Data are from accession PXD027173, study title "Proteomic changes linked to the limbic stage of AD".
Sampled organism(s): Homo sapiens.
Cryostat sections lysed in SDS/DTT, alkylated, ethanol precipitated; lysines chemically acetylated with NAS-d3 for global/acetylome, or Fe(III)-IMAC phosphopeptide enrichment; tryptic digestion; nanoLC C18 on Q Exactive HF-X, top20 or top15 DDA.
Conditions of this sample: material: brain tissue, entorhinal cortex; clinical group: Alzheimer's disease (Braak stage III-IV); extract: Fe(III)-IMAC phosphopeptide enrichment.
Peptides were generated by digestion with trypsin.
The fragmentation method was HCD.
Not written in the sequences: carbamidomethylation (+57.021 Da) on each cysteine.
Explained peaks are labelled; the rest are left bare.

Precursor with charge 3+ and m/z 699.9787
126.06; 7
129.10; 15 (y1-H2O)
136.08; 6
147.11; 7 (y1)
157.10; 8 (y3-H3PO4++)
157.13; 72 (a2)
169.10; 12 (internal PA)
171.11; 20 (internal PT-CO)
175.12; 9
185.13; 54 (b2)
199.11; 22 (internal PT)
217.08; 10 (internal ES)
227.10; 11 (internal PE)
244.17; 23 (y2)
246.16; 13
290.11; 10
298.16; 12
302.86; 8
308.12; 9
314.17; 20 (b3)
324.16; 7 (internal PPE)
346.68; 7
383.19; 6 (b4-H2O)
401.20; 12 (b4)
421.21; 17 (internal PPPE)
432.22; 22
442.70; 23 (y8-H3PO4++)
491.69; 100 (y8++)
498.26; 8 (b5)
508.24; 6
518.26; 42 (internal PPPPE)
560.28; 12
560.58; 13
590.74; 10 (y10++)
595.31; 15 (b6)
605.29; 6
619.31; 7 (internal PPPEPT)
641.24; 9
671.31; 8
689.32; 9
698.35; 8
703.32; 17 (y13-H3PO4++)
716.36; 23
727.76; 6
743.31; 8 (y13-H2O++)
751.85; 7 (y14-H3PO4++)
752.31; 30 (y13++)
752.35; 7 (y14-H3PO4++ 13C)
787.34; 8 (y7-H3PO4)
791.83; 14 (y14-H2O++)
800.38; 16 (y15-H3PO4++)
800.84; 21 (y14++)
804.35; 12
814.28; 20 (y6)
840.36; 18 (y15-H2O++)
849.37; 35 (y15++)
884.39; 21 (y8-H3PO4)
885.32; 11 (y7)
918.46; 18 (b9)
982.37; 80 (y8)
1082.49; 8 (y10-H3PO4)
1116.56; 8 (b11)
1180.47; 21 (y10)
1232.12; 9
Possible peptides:
1. AIESPPPPEPTPADCQS[Phospho]PK: high
Formula: C87H137N22O34PS; Monoisotopic mass: 2096.9126 Da; Protein match: Caskin-1 (CASKIN1, Q8WXD9); Residues: 630-648; Measured neutral mass: 2096.914 Da; Specificity: one end was not made by the enzyme; Order taken from the database: A1-I2, P7-E9, P10-T11, D14-S17